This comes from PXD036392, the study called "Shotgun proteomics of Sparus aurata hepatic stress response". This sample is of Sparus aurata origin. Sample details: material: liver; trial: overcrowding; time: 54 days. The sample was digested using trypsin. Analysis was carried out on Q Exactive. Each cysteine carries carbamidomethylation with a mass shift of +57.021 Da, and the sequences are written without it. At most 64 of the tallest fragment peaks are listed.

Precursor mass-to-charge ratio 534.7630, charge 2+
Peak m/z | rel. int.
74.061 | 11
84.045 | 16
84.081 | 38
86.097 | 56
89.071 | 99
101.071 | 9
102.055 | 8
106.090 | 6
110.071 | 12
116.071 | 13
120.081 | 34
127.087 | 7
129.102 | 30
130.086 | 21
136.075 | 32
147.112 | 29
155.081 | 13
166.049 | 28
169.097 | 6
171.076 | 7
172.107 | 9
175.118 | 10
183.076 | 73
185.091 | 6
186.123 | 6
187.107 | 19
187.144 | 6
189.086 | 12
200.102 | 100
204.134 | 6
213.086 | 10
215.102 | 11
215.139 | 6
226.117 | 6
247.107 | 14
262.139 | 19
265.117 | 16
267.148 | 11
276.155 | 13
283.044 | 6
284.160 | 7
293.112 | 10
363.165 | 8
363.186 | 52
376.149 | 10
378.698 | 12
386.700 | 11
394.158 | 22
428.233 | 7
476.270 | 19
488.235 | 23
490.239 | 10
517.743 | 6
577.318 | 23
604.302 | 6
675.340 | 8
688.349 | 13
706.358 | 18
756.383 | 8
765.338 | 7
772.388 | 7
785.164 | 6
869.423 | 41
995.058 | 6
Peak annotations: 74.061 (imm. T), 84.045 (imm. E-H2O), 84.081 (imm. K-NH3), 86.097 (imm. L/I), 101.071 (imm. Q), 102.055 (imm. E), 129.102 (y1-H2O+), 130.086 (y1-NH3+), 136.075 (imm. Y), 147.112 (y1+), 172.107 (a2+), 183.076 (b2-NH3+), 187.144 (int(TI-CO)), 200.102 (b2+), 215.139 (int(TI)), 262.139 (y2+), 265.117 (int(YE-CO)), 293.112 (int(YE)), 363.165 (b3+), 363.186 (y3+), 376.149 (int(YET-H2O)), 394.158 (int(YET)), 476.270 (y4+), 490.239 (y8-H2O++), 577.318 (y5+), 688.349 (y6-H2O+), 706.358 (y6+), 869.423 (y7+)
Suggested sequence: AQYETITDK (prob. 99%)
Modifications: none; Calculated mass: 1067.5135 Da; Precursor neutral mass: 1067.511 Da; Order not shown by the fragments: A1-Q2